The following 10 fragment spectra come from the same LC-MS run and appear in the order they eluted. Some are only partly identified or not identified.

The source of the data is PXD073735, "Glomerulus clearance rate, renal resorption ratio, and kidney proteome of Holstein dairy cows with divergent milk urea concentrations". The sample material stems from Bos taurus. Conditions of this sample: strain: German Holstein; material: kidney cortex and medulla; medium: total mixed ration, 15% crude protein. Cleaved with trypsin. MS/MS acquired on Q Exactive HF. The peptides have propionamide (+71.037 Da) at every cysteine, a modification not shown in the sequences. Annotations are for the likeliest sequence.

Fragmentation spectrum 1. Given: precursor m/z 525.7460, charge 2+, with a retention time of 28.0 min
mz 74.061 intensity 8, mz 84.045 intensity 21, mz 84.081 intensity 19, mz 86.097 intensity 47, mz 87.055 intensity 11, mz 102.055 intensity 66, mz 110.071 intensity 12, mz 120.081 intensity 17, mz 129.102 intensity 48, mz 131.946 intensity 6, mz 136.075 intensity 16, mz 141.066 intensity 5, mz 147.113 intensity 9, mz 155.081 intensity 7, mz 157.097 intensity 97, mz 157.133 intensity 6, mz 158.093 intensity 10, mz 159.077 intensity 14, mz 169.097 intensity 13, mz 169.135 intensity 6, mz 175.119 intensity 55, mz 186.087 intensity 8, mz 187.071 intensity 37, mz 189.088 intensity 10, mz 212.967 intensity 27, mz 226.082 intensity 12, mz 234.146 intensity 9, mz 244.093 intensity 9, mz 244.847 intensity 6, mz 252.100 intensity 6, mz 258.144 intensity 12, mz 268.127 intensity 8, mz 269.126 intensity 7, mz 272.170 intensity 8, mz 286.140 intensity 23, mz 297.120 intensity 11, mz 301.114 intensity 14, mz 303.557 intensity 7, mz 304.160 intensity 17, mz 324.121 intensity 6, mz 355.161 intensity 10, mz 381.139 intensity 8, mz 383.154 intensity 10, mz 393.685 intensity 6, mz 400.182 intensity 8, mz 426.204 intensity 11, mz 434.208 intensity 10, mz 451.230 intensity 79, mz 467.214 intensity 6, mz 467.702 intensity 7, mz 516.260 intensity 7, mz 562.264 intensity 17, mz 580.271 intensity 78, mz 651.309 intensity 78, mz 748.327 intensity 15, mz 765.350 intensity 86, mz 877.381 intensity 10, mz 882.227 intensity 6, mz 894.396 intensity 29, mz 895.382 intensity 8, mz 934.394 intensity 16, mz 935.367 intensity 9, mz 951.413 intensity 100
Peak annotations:
* 84.045 = immonium E-H2O
* 87.055 = immonium N
* 102.055 = immonium E
* 120.081 = immonium F
* 129.102 = a2
* 157.097 = b2
* 158.093 = y1-NH3
* 159.077 = internal GE-CO
* 175.119 = y1
* 186.087 = internal NA
* 187.071 = internal GE
* 226.082 = internal EN-H2O
* 244.093 = internal EN
* 258.144 = a3
* 268.127 = b3-H2O
* 286.140 = b3
* 301.114 = internal GEN
* 304.160 = y2
* 383.154 = b4-NH3
* 400.182 = b4
* 434.208 = y3-NH3
* 451.230 = y3
* 467.702 = y8-NH3 2+
* 562.264 = y4-H2O
* 580.271 = y4
* 651.309 = y5
* 748.327 = y6-NH3
* 765.350 = y6
* 894.396 = y7
* 934.394 = y8-NH3
* 951.413 = y8
First choice: VGENAEFER, confident, 99%
Elemental formula: C44H67N13O17
Precursor mass error: -0.3 ppm
Termini: one end was not made by the enzyme
Order not shown by the fragments: none

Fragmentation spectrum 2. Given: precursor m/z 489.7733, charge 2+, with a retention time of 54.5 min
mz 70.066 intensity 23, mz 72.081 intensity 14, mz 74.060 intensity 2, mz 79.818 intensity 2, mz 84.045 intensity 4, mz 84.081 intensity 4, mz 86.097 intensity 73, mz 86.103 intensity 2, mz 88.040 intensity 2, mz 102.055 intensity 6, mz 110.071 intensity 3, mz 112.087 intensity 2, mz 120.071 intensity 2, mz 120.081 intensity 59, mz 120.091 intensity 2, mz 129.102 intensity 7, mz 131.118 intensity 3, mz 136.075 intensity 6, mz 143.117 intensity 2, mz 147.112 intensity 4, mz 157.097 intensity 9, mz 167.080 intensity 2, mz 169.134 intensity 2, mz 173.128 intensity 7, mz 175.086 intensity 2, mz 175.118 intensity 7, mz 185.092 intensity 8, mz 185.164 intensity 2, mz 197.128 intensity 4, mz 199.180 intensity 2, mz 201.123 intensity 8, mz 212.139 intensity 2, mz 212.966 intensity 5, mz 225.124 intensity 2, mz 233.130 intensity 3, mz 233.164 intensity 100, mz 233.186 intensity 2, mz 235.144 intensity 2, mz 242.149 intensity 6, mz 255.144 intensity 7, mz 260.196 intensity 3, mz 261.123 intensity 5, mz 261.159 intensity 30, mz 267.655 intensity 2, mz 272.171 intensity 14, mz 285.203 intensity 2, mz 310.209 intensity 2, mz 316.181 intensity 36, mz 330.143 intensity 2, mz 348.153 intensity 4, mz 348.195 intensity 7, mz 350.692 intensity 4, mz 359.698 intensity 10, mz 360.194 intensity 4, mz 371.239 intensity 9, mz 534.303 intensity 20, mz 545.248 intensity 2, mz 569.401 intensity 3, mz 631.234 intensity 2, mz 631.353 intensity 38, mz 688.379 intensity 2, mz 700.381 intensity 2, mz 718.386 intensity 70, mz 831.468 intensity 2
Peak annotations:
* 70.066 = immonium P
* 72.081 = immonium V
* 86.097 = immonium L/I
* 112.087 = immonium R-NH3
* 120.081 = immonium F
* 136.075 = immonium Y
* 157.097 = internal SP-CO
* 167.080 = internal SP-H2O
* 169.134 = internal VP-CO
* 173.128 = internal IS-CO
* 175.118 = y1
* 185.092 = internal SP
* 197.128 = internal VP
* 201.123 = internal IS
* 233.130 = internal PY-CO
* 233.164 = a2
* 255.144 = y2-NH3
* 261.123 = internal PY
* 261.159 = b2
* 267.655 = y4 2+
* 272.171 = y2
* 316.181 = y5 2+
* 330.143 = internal SPY-H2O
* 348.153 = internal SPY
* 348.195 = b3
* 350.692 = y6-H2O 2+
* 359.698 = y6 2+
* 360.194 = internal PYV
* 371.239 = y3
* 534.303 = y4
* 631.353 = y5
* 700.381 = y6-H2O
* 718.386 = y6
* 831.468 = y7
First choice: FISPYVPR, confident, 99%
Elemental formula: C48H71N11O11
Precursor mass error: -1.4 ppm
Termini: one end was not made by the enzyme
Order not shown by the fragments: none

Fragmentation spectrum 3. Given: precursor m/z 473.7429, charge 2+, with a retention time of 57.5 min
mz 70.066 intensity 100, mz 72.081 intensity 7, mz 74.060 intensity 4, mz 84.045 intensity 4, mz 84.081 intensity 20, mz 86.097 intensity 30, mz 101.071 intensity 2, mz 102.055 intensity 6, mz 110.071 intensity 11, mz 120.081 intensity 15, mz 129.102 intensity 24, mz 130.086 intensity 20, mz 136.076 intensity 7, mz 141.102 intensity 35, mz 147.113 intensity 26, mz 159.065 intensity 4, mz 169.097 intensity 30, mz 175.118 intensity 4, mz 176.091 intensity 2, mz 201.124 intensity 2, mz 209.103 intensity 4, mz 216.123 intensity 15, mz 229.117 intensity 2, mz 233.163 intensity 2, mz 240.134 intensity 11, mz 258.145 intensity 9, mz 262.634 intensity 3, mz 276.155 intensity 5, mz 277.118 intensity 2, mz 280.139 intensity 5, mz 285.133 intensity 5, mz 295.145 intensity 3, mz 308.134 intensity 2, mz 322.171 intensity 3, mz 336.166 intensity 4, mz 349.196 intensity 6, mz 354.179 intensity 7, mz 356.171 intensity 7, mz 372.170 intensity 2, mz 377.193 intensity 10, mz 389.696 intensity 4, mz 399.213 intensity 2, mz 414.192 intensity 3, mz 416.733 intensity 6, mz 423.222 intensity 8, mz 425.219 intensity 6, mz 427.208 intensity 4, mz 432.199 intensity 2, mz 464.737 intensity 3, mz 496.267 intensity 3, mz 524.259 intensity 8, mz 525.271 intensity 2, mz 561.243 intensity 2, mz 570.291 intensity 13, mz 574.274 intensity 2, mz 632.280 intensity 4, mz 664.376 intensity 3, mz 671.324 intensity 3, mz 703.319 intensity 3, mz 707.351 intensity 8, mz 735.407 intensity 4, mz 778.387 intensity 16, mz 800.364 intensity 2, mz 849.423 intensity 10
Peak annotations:
* 70.066 = immonium P
* 84.045 = immonium E-H2O
* 84.081 = immonium K-NH3
* 102.055 = immonium E
* 110.071 = immonium H
* 120.081 = immonium F
* 129.102 = y1-H2O
* 130.086 = y1-NH3
* 141.102 = a2
* 147.113 = y1
* 169.097 = b2
* 209.103 = internal AH
* 240.134 = b3
* 258.145 = y2-H2O
* 262.634 = b5 2+
* 276.155 = y2
* 277.118 = internal FE
* 280.139 = internal AAH
* 285.133 = internal HF
* 295.145 = internal FF
* 336.166 = b6 2+
* 349.196 = a4
* 354.179 = y5 2+
* 356.171 = internal AHF
* 377.193 = b4
* 389.696 = y6 2+
* 423.222 = y3
* 425.219 = y7 2+
* 427.208 = internal AAHF
* 432.199 = internal HFF
* 464.737 = precursor-H2O 2+
* 496.267 = a5
* 524.259 = b5
* 561.243 = internal HFFE
* 570.291 = y4
* 671.324 = b6
* 707.351 = y5
* 778.387 = y6
* 800.364 = b7
* 849.423 = y7
First choice: PAAHFFEK, confident, 99%
Elemental formula: C46H63N11O11
Precursor mass error: +0.4 ppm
Termini: one end was not made by the enzyme
Order not shown by the fragments: none

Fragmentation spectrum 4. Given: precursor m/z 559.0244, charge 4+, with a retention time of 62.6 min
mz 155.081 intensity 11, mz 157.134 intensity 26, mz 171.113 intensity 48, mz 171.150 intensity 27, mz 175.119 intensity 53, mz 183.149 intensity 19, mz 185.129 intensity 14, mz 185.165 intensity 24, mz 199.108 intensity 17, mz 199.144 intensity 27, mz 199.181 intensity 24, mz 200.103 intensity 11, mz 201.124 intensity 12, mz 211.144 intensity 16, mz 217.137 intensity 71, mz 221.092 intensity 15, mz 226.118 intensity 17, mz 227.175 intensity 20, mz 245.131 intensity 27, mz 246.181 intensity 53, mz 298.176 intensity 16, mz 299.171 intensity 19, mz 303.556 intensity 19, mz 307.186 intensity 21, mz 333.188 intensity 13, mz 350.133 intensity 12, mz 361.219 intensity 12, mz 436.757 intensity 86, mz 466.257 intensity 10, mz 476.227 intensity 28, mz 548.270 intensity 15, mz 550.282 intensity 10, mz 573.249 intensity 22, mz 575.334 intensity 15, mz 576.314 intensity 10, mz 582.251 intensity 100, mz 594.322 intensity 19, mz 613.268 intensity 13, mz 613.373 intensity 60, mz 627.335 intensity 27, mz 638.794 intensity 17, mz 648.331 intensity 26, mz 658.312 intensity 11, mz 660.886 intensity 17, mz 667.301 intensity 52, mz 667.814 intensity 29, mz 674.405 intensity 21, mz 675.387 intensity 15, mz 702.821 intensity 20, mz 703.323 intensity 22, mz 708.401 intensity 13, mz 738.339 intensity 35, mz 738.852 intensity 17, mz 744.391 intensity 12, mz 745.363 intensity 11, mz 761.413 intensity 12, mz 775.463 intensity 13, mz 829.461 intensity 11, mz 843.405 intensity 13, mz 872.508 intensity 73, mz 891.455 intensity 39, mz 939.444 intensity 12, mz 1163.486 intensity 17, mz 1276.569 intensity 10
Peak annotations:
* 171.150 = a2
* 175.119 = y1
* 199.144 = b2
* 200.103 = internal AAG
* 299.171 = internal AGLG
* 350.133 = internal YGE
* 476.227 = y3
* 548.270 = b5
* 573.249 = y10-H2O 2+
* 582.251 = y10 2+
* 638.794 = y11 2+
* 667.301 = y12 2+
* 702.821 = y13 2+
* 703.323 = y13 2+ isotope
* 738.339 = y14 2+
* 843.405 = y16 2+
* 1163.486 = y10
* 1276.569 = y11
First choice: VVYGEPIAAGLGTD(-18.01)GTHHWDR, unlikely, 15%; VVYGEPIAAGLGT(-18.01)DGTHHWDR, unlikely, 10%; VVYGEPIAAGLGTDGT(-18.01)HHWDR, unlikely, 10%

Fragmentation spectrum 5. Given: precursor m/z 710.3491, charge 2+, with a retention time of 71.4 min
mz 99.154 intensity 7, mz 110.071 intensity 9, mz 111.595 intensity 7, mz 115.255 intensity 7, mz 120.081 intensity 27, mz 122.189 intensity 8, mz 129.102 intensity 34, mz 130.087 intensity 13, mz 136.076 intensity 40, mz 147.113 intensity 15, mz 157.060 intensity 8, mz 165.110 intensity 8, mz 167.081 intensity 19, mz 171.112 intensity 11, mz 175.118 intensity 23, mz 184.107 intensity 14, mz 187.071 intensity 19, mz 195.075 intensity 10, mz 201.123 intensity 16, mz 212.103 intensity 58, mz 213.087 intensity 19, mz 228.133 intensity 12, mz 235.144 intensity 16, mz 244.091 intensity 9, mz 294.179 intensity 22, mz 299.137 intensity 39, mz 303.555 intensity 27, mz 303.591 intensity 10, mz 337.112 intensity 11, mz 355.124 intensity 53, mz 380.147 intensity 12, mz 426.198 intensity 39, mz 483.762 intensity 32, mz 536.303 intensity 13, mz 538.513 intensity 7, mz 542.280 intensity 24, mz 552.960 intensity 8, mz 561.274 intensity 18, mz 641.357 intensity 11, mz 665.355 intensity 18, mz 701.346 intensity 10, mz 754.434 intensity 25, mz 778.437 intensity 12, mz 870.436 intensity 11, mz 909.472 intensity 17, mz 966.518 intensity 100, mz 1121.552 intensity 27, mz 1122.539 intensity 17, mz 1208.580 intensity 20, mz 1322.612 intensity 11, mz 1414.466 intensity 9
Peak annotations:
* 120.081 = immonium F
* 129.102 = y1-H2O
* 130.087 = y1-NH3
* 147.113 = y1
* 184.107 = a2
* 195.075 = b2-NH3
* 212.103 = b2
* 294.179 = y2
* 299.137 = b3
* 536.303 = y4
* 561.274 = y9 2+
* 665.355 = y5
* 701.346 = precursor-H2O 2+
* 778.437 = y6
* 909.472 = y7
* 1121.552 = y9
* 1208.580 = y10
* 1322.612 = y11
First choice: PNSPDMLEIEFK, confident, 99%
Elemental formula: C63H98N14O21S
Precursor mass error: +6.0 ppm
Termini: one end was not made by the enzyme
Order not shown by the fragments: P4-D5, I9-E10

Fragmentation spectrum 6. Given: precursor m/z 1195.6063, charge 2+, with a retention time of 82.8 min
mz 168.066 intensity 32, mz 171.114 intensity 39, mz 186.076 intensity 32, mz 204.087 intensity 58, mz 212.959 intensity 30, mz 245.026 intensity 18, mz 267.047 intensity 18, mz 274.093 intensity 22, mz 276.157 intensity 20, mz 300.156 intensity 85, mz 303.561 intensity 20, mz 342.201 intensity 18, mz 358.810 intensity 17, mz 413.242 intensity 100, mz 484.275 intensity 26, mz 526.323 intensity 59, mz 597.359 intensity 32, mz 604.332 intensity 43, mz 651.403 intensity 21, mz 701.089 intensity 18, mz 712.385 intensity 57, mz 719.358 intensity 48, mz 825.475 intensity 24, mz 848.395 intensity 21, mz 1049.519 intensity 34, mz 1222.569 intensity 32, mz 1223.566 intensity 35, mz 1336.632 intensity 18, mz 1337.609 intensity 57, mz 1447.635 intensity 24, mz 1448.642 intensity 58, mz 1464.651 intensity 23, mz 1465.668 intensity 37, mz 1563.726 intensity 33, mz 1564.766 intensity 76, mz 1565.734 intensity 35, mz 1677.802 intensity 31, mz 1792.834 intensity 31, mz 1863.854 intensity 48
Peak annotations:
* 171.114 = b2
* 276.157 = y2
* 300.156 = b3
* 342.201 = internal VEL
* 413.242 = b4
* 526.323 = b5
* 597.359 = b6
* 604.332 = y5
* 712.385 = b7
* 719.358 = y6
* 825.475 = b8
* 848.395 = y7
* 1222.569 = y10
* 1223.566 = y10 isotope
* 1337.609 = y11
* 1447.635 = y12-H2O
* 1448.642 = y12-NH3
* 1465.668 = y12
* 1677.802 = y14
* 1792.834 = y15
* 1863.854 = y16
First choice: AVELLADIVQN(+0.98)CSLEDSQIEK selected as M+1, probable, 90%
Elemental formula: C101H169N25O39S
Order not shown by the fragments: A1-V2, C12-L14, S17-I19, E20-K21

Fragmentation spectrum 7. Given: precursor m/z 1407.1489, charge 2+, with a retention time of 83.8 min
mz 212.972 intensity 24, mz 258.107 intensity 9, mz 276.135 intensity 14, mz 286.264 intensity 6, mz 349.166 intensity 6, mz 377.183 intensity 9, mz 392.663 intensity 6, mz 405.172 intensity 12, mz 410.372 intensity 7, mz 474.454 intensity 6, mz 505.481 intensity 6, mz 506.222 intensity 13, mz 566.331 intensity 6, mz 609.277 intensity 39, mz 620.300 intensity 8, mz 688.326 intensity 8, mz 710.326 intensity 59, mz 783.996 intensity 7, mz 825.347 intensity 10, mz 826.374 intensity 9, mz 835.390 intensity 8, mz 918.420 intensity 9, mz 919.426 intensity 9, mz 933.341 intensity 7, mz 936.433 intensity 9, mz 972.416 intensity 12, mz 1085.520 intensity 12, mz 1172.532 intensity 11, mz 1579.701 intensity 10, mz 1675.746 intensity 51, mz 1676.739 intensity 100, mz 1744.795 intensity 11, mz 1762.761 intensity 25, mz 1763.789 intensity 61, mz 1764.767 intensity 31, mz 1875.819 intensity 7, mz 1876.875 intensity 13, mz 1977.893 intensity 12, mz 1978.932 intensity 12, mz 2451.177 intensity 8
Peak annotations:
* 349.166 = y2
* 377.183 = internal TFQ
* 405.172 = internal FQE
* 506.222 = internal TFQE
* 609.277 = y4
* 688.326 = b6-H2O
* 710.326 = y5
* 825.347 = y6
* 835.390 = b7
* 918.420 = b8-H2O
* 919.426 = b8-H2O isotope
* 936.433 = b8
* 972.416 = y7
* 1085.520 = y8
* 1172.532 = y9
* 1675.746 = y14
* 1676.739 = y14 isotope
* 1744.795 = y15-H2O
* 1762.761 = y15
First choice: ITFQESETLSPGDSFSLFDTPYCR selected as M+2, probable, 90%
Elemental formula: C125H183N29O43S
Order not shown by the fragments: I1-E7, P11-F15, P21-Y22, C23-R24

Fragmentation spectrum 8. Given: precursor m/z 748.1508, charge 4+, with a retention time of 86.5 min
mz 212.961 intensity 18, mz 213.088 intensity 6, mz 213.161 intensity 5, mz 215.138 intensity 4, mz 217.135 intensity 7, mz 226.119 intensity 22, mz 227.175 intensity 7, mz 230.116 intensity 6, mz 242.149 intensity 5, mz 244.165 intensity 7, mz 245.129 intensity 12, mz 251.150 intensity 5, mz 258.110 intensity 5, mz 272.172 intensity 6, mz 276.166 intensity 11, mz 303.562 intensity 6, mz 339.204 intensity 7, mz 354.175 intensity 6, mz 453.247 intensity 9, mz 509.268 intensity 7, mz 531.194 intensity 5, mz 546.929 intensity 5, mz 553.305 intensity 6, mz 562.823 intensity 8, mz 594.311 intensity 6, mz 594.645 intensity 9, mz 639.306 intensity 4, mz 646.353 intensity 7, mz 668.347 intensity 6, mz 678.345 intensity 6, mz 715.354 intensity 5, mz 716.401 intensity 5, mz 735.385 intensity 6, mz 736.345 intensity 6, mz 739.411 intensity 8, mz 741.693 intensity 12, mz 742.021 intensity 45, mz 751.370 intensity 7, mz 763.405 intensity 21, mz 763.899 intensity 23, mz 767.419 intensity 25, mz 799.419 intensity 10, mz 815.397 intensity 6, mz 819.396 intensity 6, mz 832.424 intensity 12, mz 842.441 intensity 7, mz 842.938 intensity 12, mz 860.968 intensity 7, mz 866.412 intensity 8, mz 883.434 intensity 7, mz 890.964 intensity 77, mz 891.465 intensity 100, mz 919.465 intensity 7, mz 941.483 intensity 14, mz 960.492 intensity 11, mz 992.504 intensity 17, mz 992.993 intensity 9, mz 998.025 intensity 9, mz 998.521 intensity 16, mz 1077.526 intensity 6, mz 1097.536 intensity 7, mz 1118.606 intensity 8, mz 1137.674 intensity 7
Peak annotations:
* 272.172 = y2
* 339.204 = internal PQL
* 354.175 = internal PQGA
* 453.247 = y12 3+
* 509.268 = y14 3+
* 553.305 = b10 2+
* 594.311 = y17 3+
* 594.645 = y17 3+ isotope
* 668.347 = b6
* 763.405 = y14 2+
* 767.419 = b7
* 842.441 = y16 2+
* 842.938 = y16 2+ isotope
* 890.964 = y17 2+
* 891.465 = y26 3+
* 941.483 = y18 2+
* 998.025 = y19 2+
* 998.521 = y19 2+ isotope
First choice: KWPQGAVPQLTPSAPAASELTTTPERPR selected as M+3, probable, 90%
Elemental formula: C132H212N38O41
Order not shown by the fragments: K1-W2, P3-A6, P8-Q9, S13-A14, P15-A16, A17-R26, P27-R28

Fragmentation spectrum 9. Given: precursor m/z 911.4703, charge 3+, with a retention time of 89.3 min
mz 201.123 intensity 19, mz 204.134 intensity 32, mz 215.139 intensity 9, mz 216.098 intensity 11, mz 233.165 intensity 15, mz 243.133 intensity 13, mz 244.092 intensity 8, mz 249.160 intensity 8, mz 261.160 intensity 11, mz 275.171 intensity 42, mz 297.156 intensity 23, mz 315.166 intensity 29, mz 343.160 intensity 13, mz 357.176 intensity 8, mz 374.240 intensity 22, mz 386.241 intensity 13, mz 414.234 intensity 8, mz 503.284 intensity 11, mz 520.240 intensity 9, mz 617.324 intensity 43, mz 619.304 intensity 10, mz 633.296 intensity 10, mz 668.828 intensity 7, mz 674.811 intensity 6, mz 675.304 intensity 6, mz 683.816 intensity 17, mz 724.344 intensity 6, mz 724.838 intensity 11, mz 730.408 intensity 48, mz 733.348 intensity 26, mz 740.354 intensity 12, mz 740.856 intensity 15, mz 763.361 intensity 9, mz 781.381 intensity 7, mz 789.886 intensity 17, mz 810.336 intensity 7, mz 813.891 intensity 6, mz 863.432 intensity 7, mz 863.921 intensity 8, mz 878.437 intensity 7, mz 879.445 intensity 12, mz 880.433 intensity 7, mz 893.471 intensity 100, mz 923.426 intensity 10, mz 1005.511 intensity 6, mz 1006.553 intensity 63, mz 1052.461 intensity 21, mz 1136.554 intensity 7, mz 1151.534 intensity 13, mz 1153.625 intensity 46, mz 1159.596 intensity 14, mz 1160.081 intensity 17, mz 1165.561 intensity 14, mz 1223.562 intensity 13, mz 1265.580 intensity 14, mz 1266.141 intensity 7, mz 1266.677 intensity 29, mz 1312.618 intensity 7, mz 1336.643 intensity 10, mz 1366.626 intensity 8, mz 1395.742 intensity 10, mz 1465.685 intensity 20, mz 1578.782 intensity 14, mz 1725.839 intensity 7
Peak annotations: none made
First choice: unassigned

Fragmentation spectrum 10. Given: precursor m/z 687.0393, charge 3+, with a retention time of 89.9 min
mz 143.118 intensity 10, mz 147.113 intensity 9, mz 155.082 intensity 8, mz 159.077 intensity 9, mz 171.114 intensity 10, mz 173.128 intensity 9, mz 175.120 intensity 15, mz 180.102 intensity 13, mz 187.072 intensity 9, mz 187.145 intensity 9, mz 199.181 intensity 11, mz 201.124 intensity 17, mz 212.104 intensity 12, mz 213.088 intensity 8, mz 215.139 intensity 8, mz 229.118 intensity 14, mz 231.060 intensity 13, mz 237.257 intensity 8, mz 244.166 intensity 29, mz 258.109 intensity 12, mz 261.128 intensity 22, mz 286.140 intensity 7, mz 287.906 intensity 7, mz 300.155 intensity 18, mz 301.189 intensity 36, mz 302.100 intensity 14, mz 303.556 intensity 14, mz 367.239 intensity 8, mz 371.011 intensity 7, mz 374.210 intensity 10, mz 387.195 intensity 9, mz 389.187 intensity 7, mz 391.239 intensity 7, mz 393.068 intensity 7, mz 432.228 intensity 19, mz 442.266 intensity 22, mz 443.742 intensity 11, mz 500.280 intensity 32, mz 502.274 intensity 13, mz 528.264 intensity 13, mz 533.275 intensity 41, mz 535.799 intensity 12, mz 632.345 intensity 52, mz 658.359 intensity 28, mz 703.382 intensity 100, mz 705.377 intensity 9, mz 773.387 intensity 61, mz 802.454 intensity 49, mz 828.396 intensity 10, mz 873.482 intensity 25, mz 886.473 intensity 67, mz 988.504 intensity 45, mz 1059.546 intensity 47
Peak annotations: none made
First choice: no confident match